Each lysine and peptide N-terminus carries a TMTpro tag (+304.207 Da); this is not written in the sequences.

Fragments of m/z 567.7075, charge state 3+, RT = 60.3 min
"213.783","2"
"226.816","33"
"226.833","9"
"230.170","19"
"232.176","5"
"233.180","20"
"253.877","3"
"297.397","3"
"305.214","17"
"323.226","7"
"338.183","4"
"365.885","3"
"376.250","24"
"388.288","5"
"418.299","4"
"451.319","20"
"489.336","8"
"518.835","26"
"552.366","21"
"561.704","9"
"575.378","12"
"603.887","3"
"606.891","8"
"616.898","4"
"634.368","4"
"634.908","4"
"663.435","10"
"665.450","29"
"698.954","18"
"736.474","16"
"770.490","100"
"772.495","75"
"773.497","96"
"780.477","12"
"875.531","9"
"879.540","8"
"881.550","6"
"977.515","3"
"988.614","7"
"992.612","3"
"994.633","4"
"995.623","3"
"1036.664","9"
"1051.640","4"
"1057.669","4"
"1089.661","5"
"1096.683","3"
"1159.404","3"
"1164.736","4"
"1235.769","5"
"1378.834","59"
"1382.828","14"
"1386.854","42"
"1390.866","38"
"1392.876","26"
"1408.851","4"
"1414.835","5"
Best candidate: ALKDLTK (99%)
Calculated mass: 1700.1018 Da; Share of listed intensity explained: 23%; Bond coverage: 6 of 6; Species: Bdellovibrio bacteriovorus; Residues the ladder does not order: none
Assigned peaks: 305.214: whole tag; 376.250: b(1); 451.319: y(1); 489.336: b(2); 518.835: b(4)(2+); 552.366: y(2); 561.704: precursor-18(3+); 575.378: b(5)(2+); 606.891: y(5)(2+); 616.898: b(6)-18(2+); 663.435: y(6)(2+); 665.450: y(3); 780.477: y(4); 1036.664: b(4)

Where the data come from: The biological material was derived from Bdellovibrio bacteriovorus HD100. Sample details: strain: HD100 and K-12 MG1655; material: cell pellet; genotype: wild type; medium: Ca/HEPES buffer. Proteolytic enzyme: trypsin. Instrument = Orbitrap Fusion Lumos.